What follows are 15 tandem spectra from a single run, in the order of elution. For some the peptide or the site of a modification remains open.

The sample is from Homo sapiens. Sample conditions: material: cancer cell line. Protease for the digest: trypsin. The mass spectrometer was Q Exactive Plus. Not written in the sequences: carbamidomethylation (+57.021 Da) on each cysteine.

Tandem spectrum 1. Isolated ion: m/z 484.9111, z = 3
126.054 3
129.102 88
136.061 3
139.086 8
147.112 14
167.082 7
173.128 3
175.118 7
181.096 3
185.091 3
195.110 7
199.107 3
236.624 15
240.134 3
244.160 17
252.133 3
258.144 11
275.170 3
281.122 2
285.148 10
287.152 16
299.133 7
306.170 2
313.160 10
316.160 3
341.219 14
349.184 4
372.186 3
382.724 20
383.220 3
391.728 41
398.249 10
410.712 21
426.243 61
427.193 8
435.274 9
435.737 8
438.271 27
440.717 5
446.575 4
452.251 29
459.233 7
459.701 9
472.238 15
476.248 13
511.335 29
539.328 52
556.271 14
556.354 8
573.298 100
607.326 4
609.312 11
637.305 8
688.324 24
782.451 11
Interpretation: RSS[+79.9663]IIKDPSNQK
Chance of being right: 60%
Not ruled out: RS[+79.9663]SIIKDPSNQK, probability 40%
Measured neutral mass: 1451.711 Da
Fragment annotation, taking the likeliest candidate: y1-H2O 129.10, y1 147.11, int(PS-H2O) 167.08, int(PS) 185.09, y3++ 195.11, y2-NH3 258.14, y2 275.17, int(PSN-H2O) 281.12, y5++ 287.15, int(PSN) 299.13, b3-H3PO4 313.16, y3-NH3 372.19, b7-H3PO4++ 391.73, b4-H3PO4 426.24, int(PSNQ) 427.19, b7++ 440.72, precursor-H3PO4+++ 452.25, y4 476.25, b5-H3PO4 539.33, y5-NH3 556.27, y5 573.30, a5 609.31, b5 637.31, y6 688.32, b7-H3PO4 782.45

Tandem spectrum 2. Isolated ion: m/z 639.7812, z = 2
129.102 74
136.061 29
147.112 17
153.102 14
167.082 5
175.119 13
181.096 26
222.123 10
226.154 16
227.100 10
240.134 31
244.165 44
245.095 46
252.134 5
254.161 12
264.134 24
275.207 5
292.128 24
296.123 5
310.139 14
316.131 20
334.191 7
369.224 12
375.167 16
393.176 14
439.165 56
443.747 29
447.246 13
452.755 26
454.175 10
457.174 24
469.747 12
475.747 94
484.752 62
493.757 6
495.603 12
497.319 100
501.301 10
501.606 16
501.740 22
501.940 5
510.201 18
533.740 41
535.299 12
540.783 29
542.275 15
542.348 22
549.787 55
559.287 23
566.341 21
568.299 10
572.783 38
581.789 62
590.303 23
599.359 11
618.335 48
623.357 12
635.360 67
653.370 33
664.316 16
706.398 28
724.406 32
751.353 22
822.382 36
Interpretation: [-17.0265]-QTPM[+15.9949]ASS[+79.9663]PRPK
Chance of being right: 99%
PTMs: cyclisation to pyroglutamate on the N-terminus, oxidation on M4 and phosphorylation on S7
Error: +0.2 ppm
Matched intensity: 42%
Measured neutral mass: 1277.548 Da
Fragment annotation: y1-H2O 129.10, y1 147.11, y2-H2O 226.15, y2 244.17, b3-H2O 292.13, b3 310.14, int(PM[+15.9949]A) 316.13, b4-CH4SO 393.18, b4-H2O 439.17, b4 457.17, y9-H3PO4++ 484.75, y4 497.32, y9-CH4SO++ 501.74, b5-H2O 510.20, y9++ 533.74, y5-H3PO4 566.34, y6-H3PO4 653.37, y5 664.32, y7-H3PO4 724.41, y6 751.35, y7 822.38

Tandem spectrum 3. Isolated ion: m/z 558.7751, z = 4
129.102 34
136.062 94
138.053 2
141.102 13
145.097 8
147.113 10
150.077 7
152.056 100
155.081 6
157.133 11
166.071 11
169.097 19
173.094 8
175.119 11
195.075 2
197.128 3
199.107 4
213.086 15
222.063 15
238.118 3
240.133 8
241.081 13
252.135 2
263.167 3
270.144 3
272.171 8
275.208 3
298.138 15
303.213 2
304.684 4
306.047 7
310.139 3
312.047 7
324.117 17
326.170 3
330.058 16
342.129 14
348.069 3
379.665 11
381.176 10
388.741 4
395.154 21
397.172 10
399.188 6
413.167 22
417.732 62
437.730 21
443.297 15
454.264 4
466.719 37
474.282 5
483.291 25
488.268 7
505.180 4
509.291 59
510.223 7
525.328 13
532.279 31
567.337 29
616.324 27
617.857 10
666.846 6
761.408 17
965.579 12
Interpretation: [+42.0106]-SETAPAETATPAPVEKS[+79.9663]PAKK
Chance of being right: 90%
PTMs: acetylation on the N-terminus and phosphorylation on S17
Error: -0.4 ppm
Matched intensity: 30%
Measured neutral mass: 2231.071 Da
Fragment annotation: y1-H2O 129.10, y1 147.11, int(APA) 240.13, b2-H2O 241.08, int(TAP-H2O) 252.14, int(TAP) 270.14, y2 275.21, int(PAE) 298.14, int(PVE) 326.17, b3-H2O 342.13, int(ETAP) 399.19, b4-H2O 413.17, y4 443.30, int(PVEK) 454.26, y9-H3PO4++ 483.29, b5-H2O 510.22, y9++ 532.28, y11-H3PO4++ 567.34, y11++ 616.32, y12-H3PO4++ 617.86, y12++ 666.85, y9-H3PO4 965.58

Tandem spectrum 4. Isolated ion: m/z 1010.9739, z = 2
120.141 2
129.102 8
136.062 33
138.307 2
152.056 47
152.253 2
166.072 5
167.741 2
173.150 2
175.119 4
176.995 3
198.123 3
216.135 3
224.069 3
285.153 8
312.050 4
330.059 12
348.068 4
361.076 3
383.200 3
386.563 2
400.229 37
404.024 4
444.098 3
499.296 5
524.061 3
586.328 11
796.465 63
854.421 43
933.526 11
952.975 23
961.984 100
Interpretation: SKSQSSGSS[+79.9663]ATHPISVPGAR
Chance of being right: 20%
Not ruled out: SKSQSSGSSAT[+79.9663]HPISVPGAR, probability 20%; SKS[+79.9663]QSSGSSATHPISVPGAR, probability 15%; SKSQSSGS[+79.9663]SATHPISVPGAR, probability 15%
Measured neutral mass: 2019.933 Da
Fragment annotation, taking the likeliest candidate: y1 175.12, b2-H2O 198.12, b2 216.14, b3-H2O 285.15, y4-NH3 383.20, y4 400.23, y5 499.30, y6 586.33, y8 796.47, y18-H3PO4++ 854.42, y9 933.53, precursor-H3PO4++ 961.98

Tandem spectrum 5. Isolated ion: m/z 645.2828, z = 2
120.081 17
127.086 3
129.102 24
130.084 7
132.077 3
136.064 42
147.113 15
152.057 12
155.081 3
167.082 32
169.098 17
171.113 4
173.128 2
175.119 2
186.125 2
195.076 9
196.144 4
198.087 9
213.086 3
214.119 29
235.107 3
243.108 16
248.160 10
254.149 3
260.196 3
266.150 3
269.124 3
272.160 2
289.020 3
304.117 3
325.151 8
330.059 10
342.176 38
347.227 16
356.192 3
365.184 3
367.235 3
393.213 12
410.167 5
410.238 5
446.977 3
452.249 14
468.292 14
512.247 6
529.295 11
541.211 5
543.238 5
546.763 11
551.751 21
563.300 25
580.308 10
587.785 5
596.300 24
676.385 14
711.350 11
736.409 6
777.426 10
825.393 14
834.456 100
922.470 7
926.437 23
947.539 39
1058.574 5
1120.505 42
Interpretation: VS[+79.9663]PTNMQGFTK
Chance of being right: 99%
PTMs: phosphorylation on S2
Error: -1.0 ppm
Matched intensity: 25%
Measured neutral mass: 1288.551 Da
Fragment annotation: Imm-F 120.08, y1-H2O 129.10, y1-NH3 130.08, y1 147.11, b2-H3PO4 169.10, y2 248.16, b3-H3PO4 266.15, y4 452.25, y9++ 512.25, y10-H3PO4++ 546.76, y5 580.31, precursor-H3PO4++ 596.30, y6 711.35, y7 825.39, y8 926.44

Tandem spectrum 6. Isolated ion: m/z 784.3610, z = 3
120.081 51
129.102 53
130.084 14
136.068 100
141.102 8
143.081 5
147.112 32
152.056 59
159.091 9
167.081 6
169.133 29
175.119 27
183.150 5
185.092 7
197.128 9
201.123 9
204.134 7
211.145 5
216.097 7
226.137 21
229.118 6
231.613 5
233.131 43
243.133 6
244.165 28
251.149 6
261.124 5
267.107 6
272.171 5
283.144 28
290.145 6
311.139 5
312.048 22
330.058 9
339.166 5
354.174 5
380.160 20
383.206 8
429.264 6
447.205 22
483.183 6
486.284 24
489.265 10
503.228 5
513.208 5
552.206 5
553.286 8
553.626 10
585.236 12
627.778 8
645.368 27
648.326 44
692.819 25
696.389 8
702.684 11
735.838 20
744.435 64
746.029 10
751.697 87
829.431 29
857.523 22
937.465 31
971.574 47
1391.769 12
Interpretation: FYS[+79.9663]SEHEYSGLNIVRPSTGK
Chance of being right: 95%
PTMs: phosphorylation on S3
Error: -0.8 ppm
Matched intensity: 50%
Measured neutral mass: 2350.061 Da
Fragment annotation: Imm-F 120.08, y1-H2O 129.10, y1-NH3 130.08, y1 147.11, int(PS-H2O) 167.08, int(PS) 185.09, y2 204.13, int(EH) 267.11, a2 283.14, b2 311.14, b3-H3PO4 380.16, y8++ 429.26, int(SEHE) 483.18, y9++ 486.28, y5 489.27, b8-H3PO4++ 513.21, b10-H3PO4++ 585.24, y6 645.37, y13++ 696.39, y7 744.44, precursor-H3PO4+++ 751.70, y15++ 829.43, y8 857.52, y17++ 937.47, y9 971.57, y13 1391.77

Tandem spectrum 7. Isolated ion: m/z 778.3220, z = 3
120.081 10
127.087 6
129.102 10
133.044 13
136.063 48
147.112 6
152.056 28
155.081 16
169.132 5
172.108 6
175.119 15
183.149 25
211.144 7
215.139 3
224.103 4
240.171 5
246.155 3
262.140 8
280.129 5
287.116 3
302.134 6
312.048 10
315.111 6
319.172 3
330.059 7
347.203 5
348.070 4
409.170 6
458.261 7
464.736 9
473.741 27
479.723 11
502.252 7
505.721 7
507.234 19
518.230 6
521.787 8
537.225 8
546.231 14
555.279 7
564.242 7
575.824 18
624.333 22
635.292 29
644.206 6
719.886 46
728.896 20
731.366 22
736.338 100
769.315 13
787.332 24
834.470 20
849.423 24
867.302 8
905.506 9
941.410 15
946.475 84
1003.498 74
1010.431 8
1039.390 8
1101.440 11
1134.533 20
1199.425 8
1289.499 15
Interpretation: [+42.0106]-AS[+79.9663]PEHPGSPGCMGPITQCTAR
Chance of being right: 95%
PTMs: acetylation on the N-terminus and phosphorylation on S2
Error: +0.2 ppm
Matched intensity: 60%
Measured neutral mass: 2331.944 Da
Fragment annotation: int(PG-CO) 127.09, Imm-C(cam) 133.04, int(PG) 155.08, y1 175.12, int(PI-CO) 183.15, int(PI) 211.14, int(IT) 215.14, y2 246.16, b3-H3PO4 280.13, int(PGC) 315.11, y3 347.20, b4-H3PO4 409.17, y8-H2O++ 464.74, y8++ 473.74, y9++ 502.25, y4 507.23, b5-H3PO4 546.23, y5 635.29, b5 644.21, y6 736.34, b8-H3PO4 787.33, y7 849.42, b8-H2O 867.30, b10-H3PO4 941.41, y8 946.48, y9 1003.50, b10 1039.39, b11-H3PO4 1101.44, y10 1134.53, b11 1199.43, b13-H3PO4 1289.50

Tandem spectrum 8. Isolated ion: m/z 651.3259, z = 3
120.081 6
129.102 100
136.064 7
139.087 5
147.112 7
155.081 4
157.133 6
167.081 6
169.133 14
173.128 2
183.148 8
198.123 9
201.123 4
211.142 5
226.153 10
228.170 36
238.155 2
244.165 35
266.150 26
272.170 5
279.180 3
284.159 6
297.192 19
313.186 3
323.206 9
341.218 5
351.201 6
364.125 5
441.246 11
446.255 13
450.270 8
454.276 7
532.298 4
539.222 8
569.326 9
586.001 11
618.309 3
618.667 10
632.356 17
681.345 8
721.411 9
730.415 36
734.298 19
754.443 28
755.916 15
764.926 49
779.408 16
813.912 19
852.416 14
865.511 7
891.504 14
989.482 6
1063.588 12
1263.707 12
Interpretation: VKS[+79.9663]PVSLTAHSLIGAS[+79.9663]PK
Chance of being right: 99%
PTMs: phosphorylation on S3 and phosphorylation on S16
Error: -1.1 ppm
Matched intensity: 70%
Measured neutral mass: 1950.956 Da
Fragment annotation: y1-H2O 129.10, y1 147.11, int(SL-CO) 173.13, int(SL) 201.12, b2-NH3 211.14, y2-H2O 226.15, b2 228.17, y2 244.17, int(PVS-H2O) 266.15, int(PVS) 284.16, b3-H3PO4 297.19, y3-H3PO4 313.19, int(S[+79.9663]PV) 364.13, y5-H3PO4 441.25, y9-H3PO4++ 446.26, y11-H3PO4++ 532.30, y5 539.22, int(PVSLTA) 569.33, precursor-H3PO4+++ 618.67, y13-H3PO4++ 632.36, y13++ 681.35, y15-H3PO4++ 730.42, y8-H3PO4 754.44, y15++ 779.41, y16-H3PO4++ 813.91, y8 852.42, b9-H3PO4 865.51, y9-H3PO4 891.50, y9 989.48, y11-H3PO4 1063.59, y13-H3PO4 1263.71

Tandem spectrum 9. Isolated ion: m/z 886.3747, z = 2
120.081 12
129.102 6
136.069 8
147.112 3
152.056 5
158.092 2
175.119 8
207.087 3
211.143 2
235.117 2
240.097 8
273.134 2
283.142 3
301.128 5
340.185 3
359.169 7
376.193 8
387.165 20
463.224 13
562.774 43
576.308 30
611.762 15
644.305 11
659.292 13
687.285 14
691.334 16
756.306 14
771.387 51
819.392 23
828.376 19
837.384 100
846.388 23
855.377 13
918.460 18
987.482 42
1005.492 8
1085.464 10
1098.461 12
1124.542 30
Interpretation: [-17.0265]-QQFYHS[+79.9663]VQDLSGGSR
Chance of being right: 99%
PTMs: cyclisation to pyroglutamate on the N-terminus and phosphorylation on S6
Error: -0.8 ppm
Matched intensity: 78%
Measured neutral mass: 1770.735 Da
Fragment annotation: Imm-F 120.08, y1-NH3 158.09, y1 175.12, b2 240.10, int(YH-CO) 273.13, int(YH) 301.13, a3 359.17, y4 376.19, b3 387.17, y5 463.22, y11-H3PO4++ 562.77, y6 576.31, y11++ 611.76, y12-H3PO4++ 644.31, a5 659.29, b5 687.29, y7 691.33, b6-H3PO4 756.31, y8 819.39, precursor-H3PO4++ 837.38, b7-H3PO4 855.38, y9 918.46, y10-H3PO4 987.48, y10 1085.46, b9-H3PO4 1098.46, y11-H3PO4 1124.54

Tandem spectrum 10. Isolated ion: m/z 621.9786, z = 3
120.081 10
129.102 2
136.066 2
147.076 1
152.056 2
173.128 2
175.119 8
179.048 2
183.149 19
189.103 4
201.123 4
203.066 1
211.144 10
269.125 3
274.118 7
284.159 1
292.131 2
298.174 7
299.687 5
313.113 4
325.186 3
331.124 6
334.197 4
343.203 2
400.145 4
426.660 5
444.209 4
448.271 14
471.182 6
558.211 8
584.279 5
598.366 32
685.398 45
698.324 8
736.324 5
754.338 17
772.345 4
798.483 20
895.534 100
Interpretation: SDS[+79.9663]QASLTVPLSPQVVR
Chance of being right: 70%
Not ruled out: SDSQAS[+79.9663]LTVPLSPQVVR, probability 15%; SDSQASLT[+79.9663]VPLSPQVVR, probability 5%; S[+79.9663]DSQASLTVPLSPQVVR, probability 5%
Measured neutral mass: 1862.914 Da
Fragment annotation, taking the likeliest candidate: int(SL-CO) 173.13, y1 175.12, int(PL-CO) 183.15, int(SL) 201.12, b2 203.07, int(PL) 211.14, int(TVP) 298.17, y5++ 299.69, int(PQV) 325.19, y6-H2O++ 334.20, y6++ 343.20, b4-H3PO4 400.15, y8++ 448.27, b5-H3PO4 471.18, b6-H3PO4 558.21, y5 598.37, y6 685.40, b8-H3PO4 772.35, y7 798.48, y8 895.53

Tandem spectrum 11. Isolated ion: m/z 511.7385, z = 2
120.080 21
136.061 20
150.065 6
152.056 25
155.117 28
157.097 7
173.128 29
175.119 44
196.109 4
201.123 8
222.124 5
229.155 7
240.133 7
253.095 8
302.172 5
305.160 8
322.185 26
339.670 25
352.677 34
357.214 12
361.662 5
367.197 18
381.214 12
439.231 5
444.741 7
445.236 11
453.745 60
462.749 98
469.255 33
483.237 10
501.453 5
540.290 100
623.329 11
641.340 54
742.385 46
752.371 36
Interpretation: S[+79.9663]LTTAFFR
Chance of being right: 99%
PTMs: phosphorylation on S1
Error: -0.9 ppm
Matched intensity: 53%
Measured neutral mass: 1021.462 Da
Fragment annotation: Imm-F 120.08, y1 175.12, a2 253.10, y2-NH3 305.16, y2 322.19, precursor-H3PO4++ 462.75, y3 469.26, y4 540.29, y5-H2O 623.33, y5 641.34, y6 742.39

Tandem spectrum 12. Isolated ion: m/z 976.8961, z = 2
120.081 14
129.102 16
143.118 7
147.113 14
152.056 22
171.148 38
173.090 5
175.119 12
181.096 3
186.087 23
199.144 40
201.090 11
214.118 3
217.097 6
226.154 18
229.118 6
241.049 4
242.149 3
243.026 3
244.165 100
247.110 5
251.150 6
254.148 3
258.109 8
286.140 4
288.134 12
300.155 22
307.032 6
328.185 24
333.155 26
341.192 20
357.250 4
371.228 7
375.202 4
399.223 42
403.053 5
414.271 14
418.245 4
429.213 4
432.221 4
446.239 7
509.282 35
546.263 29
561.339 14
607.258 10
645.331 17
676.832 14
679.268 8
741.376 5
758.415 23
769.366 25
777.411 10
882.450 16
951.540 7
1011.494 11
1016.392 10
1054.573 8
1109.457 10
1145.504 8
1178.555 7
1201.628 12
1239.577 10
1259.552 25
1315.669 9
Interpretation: VVEAVNS[+79.9663]DS[+79.9663]DSEFGIPK
Chance of being right: 95%
PTMs: phosphorylation on S7 and phosphorylation on S9
Error: -3.9 ppm
Matched intensity: 43%
Measured neutral mass: 1951.778 Da
Fragment annotation: Imm-F 120.08, y1-H2O 129.10, y1 147.11, a2 171.15, b2 199.14, y2-H2O 226.15, y2 244.17, int(VEA) 300.16, b3 328.19, y3 357.25, a4 371.23, b4 399.22, y4 414.27, y5 561.34, y12-H3PO4++ 679.27, y7 777.41

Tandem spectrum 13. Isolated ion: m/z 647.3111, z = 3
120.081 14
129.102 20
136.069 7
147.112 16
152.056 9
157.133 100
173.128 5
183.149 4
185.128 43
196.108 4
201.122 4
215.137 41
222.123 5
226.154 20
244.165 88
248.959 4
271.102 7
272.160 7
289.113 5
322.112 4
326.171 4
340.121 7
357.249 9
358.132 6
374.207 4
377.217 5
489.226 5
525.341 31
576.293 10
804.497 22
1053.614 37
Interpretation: ALSSGGSITS[+79.9663]PPLS[+79.9663]PALPK
Chance of being right: 55%
Not ruled out: ALSSGGSIT[+79.9663]SPPLS[+79.9663]PALPK, probability 15%; ALSSGGS[+79.9663]ITSPPLS[+79.9663]PALPK, probability 10%; ALSS[+79.9663]GGSITSPPLS[+79.9663]PALPK, probability 5%
Measured neutral mass: 1938.911 Da
Fragment annotation, taking the likeliest candidate: y1-H2O 129.10, y1 147.11, a2 157.13, int(LS-CO) 173.13, b2 185.13, int(LS) 201.12, int(IT) 215.14, y2-H2O 226.15, y2 244.17, b3 272.16, int(SSGG) 289.11, y3 357.25, y5 525.34, y8-H3PO4 804.50

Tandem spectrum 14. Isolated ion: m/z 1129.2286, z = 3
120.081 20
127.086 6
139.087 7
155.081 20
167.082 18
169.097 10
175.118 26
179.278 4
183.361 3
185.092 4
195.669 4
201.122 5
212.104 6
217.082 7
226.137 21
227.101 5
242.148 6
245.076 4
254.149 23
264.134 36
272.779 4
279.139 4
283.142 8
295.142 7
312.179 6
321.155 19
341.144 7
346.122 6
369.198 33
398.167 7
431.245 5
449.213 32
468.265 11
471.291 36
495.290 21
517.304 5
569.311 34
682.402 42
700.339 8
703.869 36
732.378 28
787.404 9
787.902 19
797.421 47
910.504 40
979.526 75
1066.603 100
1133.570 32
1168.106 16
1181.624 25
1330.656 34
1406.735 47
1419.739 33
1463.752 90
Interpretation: AGS[+79.9663]PPGPPGAGGQLGFPGVLQGPQDGVIDLTVGHR
Chance of being right: 90%
PTMs: phosphorylation on S3
Error: +0.7 ppm
Matched intensity: 74%
Measured neutral mass: 3384.664 Da
Fragment annotation: Imm-F 120.08, int(PG-CO) 127.09, int(PG) 155.08, y1 175.12, int(TV) 201.12, int(QL) 242.15, int(PGV) 254.15, b4-H3PO4 295.14, y2 312.18, int(PQD) 341.14, y3 369.20, int(GPQD) 398.17, b6-H3PO4 449.21, y4 468.27, int(PGVLQ) 495.29, y5 569.31, y6 682.40, b9-H3PO4 700.34, y13++ 703.87, y14++ 732.38, y15-H2O++ 787.40, y15-NH3++ 787.90, y7 797.42, y8 910.50, y19++ 979.53, y10 1066.60, y11 1181.62, b16-H3PO4 1330.66, y13 1406.74, y14 1463.75

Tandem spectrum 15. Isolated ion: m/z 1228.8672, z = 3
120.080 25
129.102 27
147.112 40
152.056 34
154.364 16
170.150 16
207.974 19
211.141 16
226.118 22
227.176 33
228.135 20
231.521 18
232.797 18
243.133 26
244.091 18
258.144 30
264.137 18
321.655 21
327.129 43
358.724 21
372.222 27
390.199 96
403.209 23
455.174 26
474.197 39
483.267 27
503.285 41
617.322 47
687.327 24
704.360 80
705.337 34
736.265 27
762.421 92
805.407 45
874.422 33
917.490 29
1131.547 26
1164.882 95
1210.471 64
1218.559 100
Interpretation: EGSAFEDDDMLVSTTTSNLLLESEQS[+79.9663]TSNLNEK
Chance of being right: 65%
Not ruled out: EGSAFEDDDMLVSTTTSNLLLES[+79.9663]EQSTSNLNEK, probability 20%
Measured neutral mass: 3683.580 Da
Fragment annotation, taking the likeliest candidate: Imm-F 120.08, y1-H2O 129.10, y1 147.11, int(LL) 227.18, int(NL) 228.14, int(LE) 243.13, int(NE) 244.09, y2-H2O 258.14, b4-H2O 327.13, y3 390.20, y7++ 403.21, b5-H2O 474.20, y4 503.29, y5 617.32, y6-NH3 687.33, y6 704.36, b7 736.27, y7 805.41, y8-H3PO4 874.42, y10-H3PO4 1131.55, b11 1210.47, y11-H3PO4 1218.56